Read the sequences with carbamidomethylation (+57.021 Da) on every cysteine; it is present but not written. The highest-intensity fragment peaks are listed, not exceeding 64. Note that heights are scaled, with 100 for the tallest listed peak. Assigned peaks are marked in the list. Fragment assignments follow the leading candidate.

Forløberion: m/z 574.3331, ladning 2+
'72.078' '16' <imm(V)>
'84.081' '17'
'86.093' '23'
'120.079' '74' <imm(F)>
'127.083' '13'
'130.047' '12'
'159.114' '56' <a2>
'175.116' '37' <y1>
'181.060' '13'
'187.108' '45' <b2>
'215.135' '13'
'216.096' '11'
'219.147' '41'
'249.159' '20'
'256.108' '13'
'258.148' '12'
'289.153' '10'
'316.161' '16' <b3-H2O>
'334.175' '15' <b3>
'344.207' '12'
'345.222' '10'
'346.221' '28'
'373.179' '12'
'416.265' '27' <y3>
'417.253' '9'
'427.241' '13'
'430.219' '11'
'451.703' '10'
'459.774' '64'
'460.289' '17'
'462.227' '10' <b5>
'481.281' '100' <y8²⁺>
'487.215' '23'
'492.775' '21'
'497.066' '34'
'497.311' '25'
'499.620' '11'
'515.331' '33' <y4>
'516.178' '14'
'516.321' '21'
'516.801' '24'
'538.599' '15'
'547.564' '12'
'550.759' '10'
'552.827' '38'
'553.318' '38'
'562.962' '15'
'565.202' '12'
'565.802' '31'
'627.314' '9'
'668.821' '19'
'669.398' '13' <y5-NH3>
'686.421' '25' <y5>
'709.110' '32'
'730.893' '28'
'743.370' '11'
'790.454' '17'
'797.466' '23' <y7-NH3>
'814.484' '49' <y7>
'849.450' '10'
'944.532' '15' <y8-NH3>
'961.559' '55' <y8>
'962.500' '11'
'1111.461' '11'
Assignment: SVFGAK[Carbamyl]VQIR
Reliability: high, 90%
PTMs: carbamylation on K6
Molecular formula: C51H86N16O14
Calculated monoisotopic mass: 1146.6509 Da
Precursor mass error: +0.6 ppm
Intensity explained: 41%
Backbone bonds with an ion: 6 of 9
Protein match: NmrA-like domain-containing protein (L484_018564, W9QRT5)
Location: 230-239
Observed mass: 1146.652 Da
Stretches of unproven order: S1-V2, G4-A5, Q8-I9

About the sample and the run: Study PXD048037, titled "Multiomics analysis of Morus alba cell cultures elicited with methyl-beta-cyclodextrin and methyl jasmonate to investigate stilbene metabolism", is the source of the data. This one is from Morus alba. The sample: material: suspension culture cells; extract: total protein, phenol extraction, tryptic digest. Proteolysis: trypsin. MS instrument: 6550 iFunnel Q-TOF LC/MS | fragmentation: CID.